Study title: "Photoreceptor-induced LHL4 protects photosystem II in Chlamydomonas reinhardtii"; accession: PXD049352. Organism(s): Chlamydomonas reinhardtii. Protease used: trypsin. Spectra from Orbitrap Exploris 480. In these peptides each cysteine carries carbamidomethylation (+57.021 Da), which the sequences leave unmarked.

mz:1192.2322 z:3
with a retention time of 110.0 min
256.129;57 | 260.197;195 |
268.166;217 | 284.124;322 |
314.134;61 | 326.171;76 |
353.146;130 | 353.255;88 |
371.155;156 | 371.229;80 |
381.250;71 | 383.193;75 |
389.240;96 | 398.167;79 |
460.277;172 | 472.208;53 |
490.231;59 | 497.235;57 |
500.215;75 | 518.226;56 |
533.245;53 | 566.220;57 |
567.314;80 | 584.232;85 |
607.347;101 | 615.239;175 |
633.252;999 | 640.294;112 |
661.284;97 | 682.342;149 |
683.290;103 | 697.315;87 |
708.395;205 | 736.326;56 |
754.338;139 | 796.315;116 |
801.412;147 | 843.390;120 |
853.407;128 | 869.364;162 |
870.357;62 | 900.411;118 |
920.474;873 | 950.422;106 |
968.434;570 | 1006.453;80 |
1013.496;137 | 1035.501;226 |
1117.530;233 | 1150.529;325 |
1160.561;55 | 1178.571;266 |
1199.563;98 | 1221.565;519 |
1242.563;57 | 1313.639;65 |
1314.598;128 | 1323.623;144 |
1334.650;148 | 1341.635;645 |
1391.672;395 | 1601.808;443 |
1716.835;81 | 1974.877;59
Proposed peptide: VN[+0.9840]GGPAGEGLDPLYPGESFDPLGLADDPDTFAELK - strong, 90%
Modified residues: deamidation on N2; Chemical formula: C160H236N36O57; Monoisotopic mass: 3573.6675 Da; Precursor mass error: +2.0 ppm; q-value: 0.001; Precursor neutral mass: 3573.675 Da; Residues whose order the peaks leave open: V1-A6, G7-L10, P12-L13, P15-F19, P21-L22, P28-D29, L34-K35
Assigned peaks: y2 260.197 | int. PLG 268.166 | int. PGE 284.124 | int. PDT 314.134 | int. LDP 326.171 | int. PGES 371.155 | y3-H2O 371.229 | int. PLGL 381.250 | int. GLDP 383.193 | y3 389.240 | y4 460.277 | b6 497.235 | int. PGESF 518.226 | int. PLGLAD 567.314 | y5 607.347 | int. PGESFD 633.252 | int. PDTFAE 661.284 | y6 708.395 | y15(2+) 801.412 | b10 853.407 | y8 920.474 | b11-H2O 950.422 | b11 968.434 | y9 1035.501 | y21(2+) 1117.530 | y10 1150.529 | b13-H2O 1160.561 | b13 1178.571 | y11 1221.565 | a14 1313.639 | b14-H2O 1323.623 | y12 1334.650 | b14 1341.635 | y13 1391.672 | y15 1601.808 | y16 1716.835